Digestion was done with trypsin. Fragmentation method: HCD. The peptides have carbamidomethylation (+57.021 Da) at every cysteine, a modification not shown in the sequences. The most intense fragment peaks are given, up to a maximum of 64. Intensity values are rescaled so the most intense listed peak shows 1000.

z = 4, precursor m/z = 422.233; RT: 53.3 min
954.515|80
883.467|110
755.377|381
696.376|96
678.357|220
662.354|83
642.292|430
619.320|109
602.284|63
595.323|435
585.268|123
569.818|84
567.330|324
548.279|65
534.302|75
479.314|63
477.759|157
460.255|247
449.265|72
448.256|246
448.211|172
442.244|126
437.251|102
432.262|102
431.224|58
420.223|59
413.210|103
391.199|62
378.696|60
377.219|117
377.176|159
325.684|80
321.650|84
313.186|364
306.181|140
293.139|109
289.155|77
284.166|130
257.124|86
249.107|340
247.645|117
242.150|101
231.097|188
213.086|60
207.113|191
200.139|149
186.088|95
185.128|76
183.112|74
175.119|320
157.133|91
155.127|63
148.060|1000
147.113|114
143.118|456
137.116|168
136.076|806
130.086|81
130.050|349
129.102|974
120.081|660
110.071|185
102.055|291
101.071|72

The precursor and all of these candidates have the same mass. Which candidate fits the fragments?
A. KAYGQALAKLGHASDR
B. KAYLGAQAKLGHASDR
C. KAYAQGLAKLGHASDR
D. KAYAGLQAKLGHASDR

Answer: A
Looking at matched b and y ions, we get 20 for A, 15 for B, 17 for C and 15 for D.

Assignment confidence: very strong
Annotated peaks: 136.076 Y immonium; 642.292 y6; 755.377 y7; 313.186 QAL internal; 175.119 y1; 110.071 H immonium; 448.211 y4; 377.176 y3; 477.759 y9^2+; 200.139 b2; 442.244 y8^2+; 585.268 y5; 883.467 y8; 293.139 y5^2+; 619.320 b6; 437.251 b13^3+; 257.124 GQA internal; 569.818 y11^2+; 321.650 y6^2+; 662.354 y13^2+; 954.515 y9; 534.302 y10^2+; 183.112 b2-NH3; 101.071 Q immonium; 548.279 b5; 602.284 b6-NH3; 420.223 b4